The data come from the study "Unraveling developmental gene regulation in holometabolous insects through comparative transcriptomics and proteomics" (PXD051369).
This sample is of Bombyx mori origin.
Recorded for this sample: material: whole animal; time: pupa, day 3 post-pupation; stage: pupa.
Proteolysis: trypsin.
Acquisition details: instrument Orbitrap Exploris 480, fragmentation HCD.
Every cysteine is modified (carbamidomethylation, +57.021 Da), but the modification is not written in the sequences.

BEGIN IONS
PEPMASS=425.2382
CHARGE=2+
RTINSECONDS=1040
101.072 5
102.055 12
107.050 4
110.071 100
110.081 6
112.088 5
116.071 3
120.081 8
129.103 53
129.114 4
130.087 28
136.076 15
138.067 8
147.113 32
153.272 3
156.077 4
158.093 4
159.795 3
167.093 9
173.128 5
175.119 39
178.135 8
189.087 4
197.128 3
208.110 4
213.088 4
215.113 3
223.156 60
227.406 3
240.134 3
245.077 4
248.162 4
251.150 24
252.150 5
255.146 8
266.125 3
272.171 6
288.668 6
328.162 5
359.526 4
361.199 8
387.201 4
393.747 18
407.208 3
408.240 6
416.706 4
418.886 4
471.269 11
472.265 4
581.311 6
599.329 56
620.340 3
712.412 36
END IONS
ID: HIQAQPR
Assignment confidence: very high, 99%
Modified residues: none | Formula: C36H60N14O10 | Calculated monoisotopic mass: 848.4617 Da | Precursor mass error: +0.2 ppm | Matched intensity: 55% | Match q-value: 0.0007 | Protein match: GST C-terminal domain-containing protein (A0A8R2AMZ9) | Protein positions: 147-153 | Neutral mass: 848.462 Da
Marked peaks: 101.072 imm. Q; 110.071 imm. H; 112.088 imm. R-NH3; 129.114 imm. R; 158.093 y1-NH3; 175.119 y1; 223.156 a2; 251.150 b2; 255.146 y2-NH3; 272.171 y2; 328.162 internal-QAQ; 361.199 b3-H2O; 471.269 y4; 599.329 y5; 712.412 y6